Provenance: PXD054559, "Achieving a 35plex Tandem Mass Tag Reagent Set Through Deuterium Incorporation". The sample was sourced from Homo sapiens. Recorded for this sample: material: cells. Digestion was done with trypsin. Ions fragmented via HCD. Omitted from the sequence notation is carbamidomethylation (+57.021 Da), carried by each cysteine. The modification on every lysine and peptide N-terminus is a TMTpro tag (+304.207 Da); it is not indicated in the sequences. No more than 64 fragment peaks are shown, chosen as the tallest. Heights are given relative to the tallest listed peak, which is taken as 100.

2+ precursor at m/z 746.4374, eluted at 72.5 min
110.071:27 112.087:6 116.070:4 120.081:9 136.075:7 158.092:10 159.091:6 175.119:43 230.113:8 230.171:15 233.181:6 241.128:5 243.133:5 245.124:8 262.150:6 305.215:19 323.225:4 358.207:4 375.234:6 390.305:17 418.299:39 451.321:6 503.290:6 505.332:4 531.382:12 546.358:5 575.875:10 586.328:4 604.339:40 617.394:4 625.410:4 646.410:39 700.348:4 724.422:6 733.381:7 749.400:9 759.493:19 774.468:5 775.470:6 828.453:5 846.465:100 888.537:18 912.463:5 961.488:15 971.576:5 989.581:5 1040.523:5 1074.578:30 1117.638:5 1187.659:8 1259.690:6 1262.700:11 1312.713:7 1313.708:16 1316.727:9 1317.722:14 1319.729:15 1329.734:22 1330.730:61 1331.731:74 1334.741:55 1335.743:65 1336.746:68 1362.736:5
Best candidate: ILDLETQLSR
P(correct): 99%
Elemental formula: C59[13C]7H115N15[15N]2O21
Precursor mass error: -1.8 ppm
Explained intensity: 45%
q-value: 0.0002
Species: Homo sapiens
Order not fixed by the main ion series: none
Assignments: 112.087 -> R-NH3 immonium, 158.092 -> y1-NH3, 175.119 -> y1, 230.113 -> int. TQ, 243.133 -> int. LE, 245.124 -> y2-NH3, 262.150 -> y2, 305.215 -> tag ion, 358.207 -> y3-NH3, 375.234 -> y3, 390.305 -> a1, 418.299 -> b1, 503.290 -> y4, 531.382 -> b2, 586.328 -> y5-H2O, 604.339 -> y5, 646.410 -> b3, 733.381 -> y6, 759.493 -> b4, 828.453 -> y7-H2O, 846.465 -> y7, 888.537 -> b5, 961.488 -> y8, 971.576 -> b6-H2O, 989.581 -> b6, 1074.578 -> y9, 1117.638 -> b7